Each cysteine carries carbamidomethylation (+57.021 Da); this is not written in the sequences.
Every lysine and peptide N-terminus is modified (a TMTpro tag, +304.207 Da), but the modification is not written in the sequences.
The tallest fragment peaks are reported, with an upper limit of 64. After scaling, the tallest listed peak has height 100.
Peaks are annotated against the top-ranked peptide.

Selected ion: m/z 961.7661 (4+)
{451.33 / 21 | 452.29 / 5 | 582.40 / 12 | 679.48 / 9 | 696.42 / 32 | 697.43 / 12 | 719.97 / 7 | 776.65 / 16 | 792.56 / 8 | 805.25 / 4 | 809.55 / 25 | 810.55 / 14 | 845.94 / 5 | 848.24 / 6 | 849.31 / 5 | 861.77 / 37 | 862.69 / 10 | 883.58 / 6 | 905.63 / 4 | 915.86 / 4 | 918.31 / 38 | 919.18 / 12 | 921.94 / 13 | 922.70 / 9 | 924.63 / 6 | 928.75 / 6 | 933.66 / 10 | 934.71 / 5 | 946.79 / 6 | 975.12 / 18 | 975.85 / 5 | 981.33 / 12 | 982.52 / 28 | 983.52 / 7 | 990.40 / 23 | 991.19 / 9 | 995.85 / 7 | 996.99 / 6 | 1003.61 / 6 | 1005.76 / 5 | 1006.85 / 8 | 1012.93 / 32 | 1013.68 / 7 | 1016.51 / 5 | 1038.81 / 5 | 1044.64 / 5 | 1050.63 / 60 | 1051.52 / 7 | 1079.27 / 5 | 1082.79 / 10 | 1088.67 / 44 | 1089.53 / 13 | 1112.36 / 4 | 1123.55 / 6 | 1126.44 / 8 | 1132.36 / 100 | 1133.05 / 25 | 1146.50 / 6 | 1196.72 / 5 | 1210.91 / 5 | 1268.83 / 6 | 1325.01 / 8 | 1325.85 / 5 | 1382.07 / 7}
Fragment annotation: 451.33 is y1 +K, 582.40 is y2 +M, 696.42 is y3 +N, 809.55 is y4 +I, 1196.72 is y7 +NCI, 933.66 is y13^2, 1005.76 is y15^2 +GS, 719.97 is b9^2, 776.65 is b10^2 +L, 861.77 is b12^2 +GI, 918.31 is b13^2 +L, 946.79 is b14^2 +G, 990.40 is b15^2 +S, 1038.81 is b16^2 +P, 1210.91 is b19^2 +SQE, 1325.01 is b21^2 +DL, 975.12 is b23^3 +NC, 1012.93 is b24^3 +I, 1050.63 is b25^3 +I, 1088.67 is b26^3 +N, 1132.36 is b27^3 +M, 679.48 is y3-NH3, 792.56 is y4-NH3, 905.63 is y5-NH3, 981.33 is b15-H2O^2, 452.29 is y1 M+1, 697.43 is y3 M+1, 810.55 is y4 M+1
Call: HYLDQLNHILGILGSPSQEDLNCIINMK
Certainty: 0.99
Other possibilities: none
Modifications: only the fixed ones
Precursor mass error: +1.2 ppm
Matched intensity: 67%
Bonds covered: 14 of 27
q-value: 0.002
From protein: Mitogen-activated protein kinase 3 (MAPK3, P27361)
Residues: 249-276
Protein's organism: Homo sapiens

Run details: The sample was prepared from Homo sapiens. Sample details: material: retina (macular punch inferior to fovea); mixed in multiplex: post-mortem interval 12 h and 18 h, 7 donors; fraction: high pH fraction 40% acetonitrile. Cleaved with trypsin. Spectra from Orbitrap Eclipse, fragmentation method CID. Low-resolution MS/MS; allow 0.5 m/z on fragment masses.